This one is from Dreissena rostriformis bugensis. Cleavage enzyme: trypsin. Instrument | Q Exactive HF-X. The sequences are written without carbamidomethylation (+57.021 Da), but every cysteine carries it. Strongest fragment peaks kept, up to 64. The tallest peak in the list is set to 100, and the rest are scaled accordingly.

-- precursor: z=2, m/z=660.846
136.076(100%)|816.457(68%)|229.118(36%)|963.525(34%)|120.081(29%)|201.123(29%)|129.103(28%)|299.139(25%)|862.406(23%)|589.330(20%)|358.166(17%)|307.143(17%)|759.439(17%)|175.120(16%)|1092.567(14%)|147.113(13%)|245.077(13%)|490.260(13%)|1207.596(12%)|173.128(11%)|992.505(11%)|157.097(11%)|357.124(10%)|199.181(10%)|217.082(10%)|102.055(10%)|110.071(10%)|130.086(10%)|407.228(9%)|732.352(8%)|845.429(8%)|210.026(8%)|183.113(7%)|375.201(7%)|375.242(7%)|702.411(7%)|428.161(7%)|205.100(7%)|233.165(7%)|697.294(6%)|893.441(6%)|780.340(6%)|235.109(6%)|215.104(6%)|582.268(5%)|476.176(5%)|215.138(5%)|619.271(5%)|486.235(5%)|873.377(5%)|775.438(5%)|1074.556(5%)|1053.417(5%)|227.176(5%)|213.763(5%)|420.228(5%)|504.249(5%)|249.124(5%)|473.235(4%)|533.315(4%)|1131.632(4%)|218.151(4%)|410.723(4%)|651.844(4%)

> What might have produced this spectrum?
LDEFGGLVDTVR, 99%

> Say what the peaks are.
102.055 Imm-E; 120.081 Imm-F; 175.120 y1+; 201.123 a2+; 215.104 int(VD); 217.082 int(DT); 229.118 b2+; 245.077 int(DE); 358.166 b3+; 375.201 int(FGGL); 375.242 y3+; 473.235 y4-NH3+; 490.260 y4+; 589.330 y5+; 619.271 b6+; 651.844 precursor-H2O++; 702.411 y6+; 732.352 b7+; 759.439 y7+; 816.457 y8+; 963.525 y9+; 1074.556 y10-H2O+; 1092.567 y10+; 1207.596 y11+

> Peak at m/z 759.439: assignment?
The ion observed at m/z 759.439 is y7+. It represents the last 7 residues (GLVDTVR), charge 1+.